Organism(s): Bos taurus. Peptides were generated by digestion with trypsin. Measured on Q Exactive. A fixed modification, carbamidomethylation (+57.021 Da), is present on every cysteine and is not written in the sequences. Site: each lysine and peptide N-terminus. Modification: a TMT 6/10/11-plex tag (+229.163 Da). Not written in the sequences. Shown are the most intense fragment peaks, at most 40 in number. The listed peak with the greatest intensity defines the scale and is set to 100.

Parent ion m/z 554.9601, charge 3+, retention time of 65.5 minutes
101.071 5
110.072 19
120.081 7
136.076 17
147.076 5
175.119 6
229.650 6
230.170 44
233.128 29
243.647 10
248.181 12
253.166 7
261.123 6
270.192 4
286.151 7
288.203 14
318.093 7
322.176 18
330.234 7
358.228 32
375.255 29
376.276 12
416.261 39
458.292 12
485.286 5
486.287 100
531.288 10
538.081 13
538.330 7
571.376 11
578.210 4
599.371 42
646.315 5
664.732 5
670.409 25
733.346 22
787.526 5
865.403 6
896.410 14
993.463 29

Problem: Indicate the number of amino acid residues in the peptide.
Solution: 12 amino acid residues.

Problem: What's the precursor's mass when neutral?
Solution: 1661.858 Da, i.e. (m/z − 1.00728) × 3.

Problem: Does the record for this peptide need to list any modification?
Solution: No, none to report.

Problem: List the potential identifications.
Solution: QQLAPYSDDLRQ
Assignment confidence: 99%
Also possible: none

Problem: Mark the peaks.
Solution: y1 (147.076); y3 (416.261); y4 (531.288); y5 (646.315); y6 (733.346); y7 (896.410); y8 (993.463); b1 (358.228); b2 (486.287); b3 (599.371); b4 (670.409); y2-NH3 (286.151); a1 (330.234); a2 (458.292); a3 (571.376); int PY-CO (233.128); int PY (261.123); int LR (270.192); int SDD (318.093); int PYSDD (578.210); Q immonium (101.071); Y immonium (136.076); tag ion (230.170)

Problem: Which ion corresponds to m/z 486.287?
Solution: The identity of the m/z 486.287 peak is b2: the first 2 residues (QQ), charge 1+.

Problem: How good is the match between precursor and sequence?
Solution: The theoretical value, m/z 554.9598, yields a relative error of +0.5 ppm.